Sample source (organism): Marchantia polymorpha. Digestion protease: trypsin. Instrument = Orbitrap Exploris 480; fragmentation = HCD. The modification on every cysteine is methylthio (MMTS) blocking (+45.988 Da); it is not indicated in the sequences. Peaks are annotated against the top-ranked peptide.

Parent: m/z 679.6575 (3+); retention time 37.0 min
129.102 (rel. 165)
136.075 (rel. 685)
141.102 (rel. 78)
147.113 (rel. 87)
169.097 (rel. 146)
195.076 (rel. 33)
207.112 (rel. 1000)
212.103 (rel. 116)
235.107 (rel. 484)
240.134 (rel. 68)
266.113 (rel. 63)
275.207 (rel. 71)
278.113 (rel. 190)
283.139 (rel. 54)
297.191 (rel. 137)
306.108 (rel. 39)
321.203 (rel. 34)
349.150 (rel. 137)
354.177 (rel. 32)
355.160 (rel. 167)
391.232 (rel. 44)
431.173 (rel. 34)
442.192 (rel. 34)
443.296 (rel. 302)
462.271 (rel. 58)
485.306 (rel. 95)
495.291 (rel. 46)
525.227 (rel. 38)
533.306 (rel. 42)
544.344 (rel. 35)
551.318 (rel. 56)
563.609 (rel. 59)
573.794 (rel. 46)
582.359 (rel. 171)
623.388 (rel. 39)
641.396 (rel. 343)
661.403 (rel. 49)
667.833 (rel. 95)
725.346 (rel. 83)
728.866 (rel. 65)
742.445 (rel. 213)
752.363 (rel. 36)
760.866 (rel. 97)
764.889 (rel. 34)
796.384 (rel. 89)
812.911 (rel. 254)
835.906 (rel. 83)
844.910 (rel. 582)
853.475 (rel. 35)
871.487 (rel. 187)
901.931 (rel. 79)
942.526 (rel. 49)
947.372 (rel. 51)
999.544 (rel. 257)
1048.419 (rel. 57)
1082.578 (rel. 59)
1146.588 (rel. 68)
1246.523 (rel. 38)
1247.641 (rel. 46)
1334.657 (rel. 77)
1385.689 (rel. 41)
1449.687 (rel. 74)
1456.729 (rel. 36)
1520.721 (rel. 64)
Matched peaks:
129.102 → y1-H2O
136.075 → Imm-Y
141.102 → int. PA-CO
147.113 → y1
169.097 → int. PA
207.112 → a2
212.103 → int. NP
235.107 → b2
240.134 → int. PAA
275.207 → y2
278.113 → int. YN
283.139 → int. NPA
297.191 → int. PAK
321.203 → y6++
349.150 → b3
354.177 → int. NPAA
355.160 → int. PAAD
442.192 → int. PAADS
443.296 → y4
495.291 → int. PTPAK
544.344 → y5
563.609 → y17+++
573.794 → y11++
623.388 → y6-H2O
641.396 → y6
667.833 → y13++
725.346 → y14++
728.866 → y15-CH4SO++
742.445 → y7
760.866 → y15++
796.384 → y16++
812.911 → y17-CH4SO++
835.906 → y17-H2O++
844.910 → y17++
853.475 → y8-H2O
871.487 → y8
901.931 → y18++
942.526 → y9
999.544 → y10
1082.578 → y11-CH4SO
1146.588 → y11
1334.657 → y13
1385.689 → y14-CH4SO
1449.687 → y14
1456.729 → y15-CH4SO
1520.721 → y15
Rank 1: AYNPAADSTM[Oxidation]GAETPTPAKK
Posterior probability: 99%
Could also be: none close
Mods: oxidation on M10
Monoisotopic mass: 2035.9521 Da
Intensity explained: 88%
Backbone bonds with an ion: 16 of 19
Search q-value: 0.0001
Protein match: Nop domain-containing protein (AXG93_3105s1200, A0A176WKQ4)